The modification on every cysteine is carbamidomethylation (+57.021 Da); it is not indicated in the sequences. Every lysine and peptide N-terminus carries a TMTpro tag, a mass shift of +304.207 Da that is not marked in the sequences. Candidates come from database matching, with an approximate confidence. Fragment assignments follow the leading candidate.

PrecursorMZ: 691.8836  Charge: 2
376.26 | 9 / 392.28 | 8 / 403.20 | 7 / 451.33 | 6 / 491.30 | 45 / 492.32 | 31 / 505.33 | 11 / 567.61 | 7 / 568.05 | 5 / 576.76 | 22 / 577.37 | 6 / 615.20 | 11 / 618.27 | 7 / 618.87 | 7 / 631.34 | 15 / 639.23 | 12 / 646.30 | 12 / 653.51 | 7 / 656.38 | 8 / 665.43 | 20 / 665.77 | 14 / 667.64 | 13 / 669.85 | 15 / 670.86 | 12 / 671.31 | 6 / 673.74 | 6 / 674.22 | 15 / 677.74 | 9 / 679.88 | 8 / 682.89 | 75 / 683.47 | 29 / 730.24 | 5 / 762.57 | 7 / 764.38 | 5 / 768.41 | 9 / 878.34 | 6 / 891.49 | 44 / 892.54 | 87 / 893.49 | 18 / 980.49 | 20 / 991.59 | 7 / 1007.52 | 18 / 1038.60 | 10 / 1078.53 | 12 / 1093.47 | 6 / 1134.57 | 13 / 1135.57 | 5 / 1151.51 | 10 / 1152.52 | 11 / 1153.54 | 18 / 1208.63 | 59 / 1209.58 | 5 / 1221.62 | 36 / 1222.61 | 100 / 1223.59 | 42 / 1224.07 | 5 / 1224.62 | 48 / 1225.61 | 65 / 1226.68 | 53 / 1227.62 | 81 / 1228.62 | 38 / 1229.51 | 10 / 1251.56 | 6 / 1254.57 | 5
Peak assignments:
y(4)	492.32
y(8)	892.54
y(9) +D	1007.52
b(1) +A	376.26
b(2) +D	491.30
b(5) +GTL	762.57
b(6) +E	891.49
b(7) +F	1038.60
b(8) +L	1151.51
b(9) +G	1208.63
b(4)-18	631.34
precursor-18^2	682.89
y(8) 13C	893.49
b(9) 13C	1209.58
Possible identities: {"ADGTLEFLGR": "99%"}
Mods: only the fixed ones
Chemical formula: C55[13C]7H100N14[15N]2O19
Monoisotopic mass: 1381.7526 Da
Precursor mass error: +0.0 ppm
Intensity explained: 33%
Cleavages seen: 7 of 9
Protein's organism: Streptomyces formicae
Observed mass: 1381.753 Da
Order taken from the database: G3-L5

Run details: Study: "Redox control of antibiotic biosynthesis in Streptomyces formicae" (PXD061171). Organism(s): Streptomyces formicae. Recorded for this sample: material: whole-cell biomass; medium: SFM agar; time: 5 days growth. Digestion of the proteins employed trypsin. Which instrument and fragmentation? Orbitrap Eclipse and CID. Expect fragment mass errors of up to 0.5 m/z.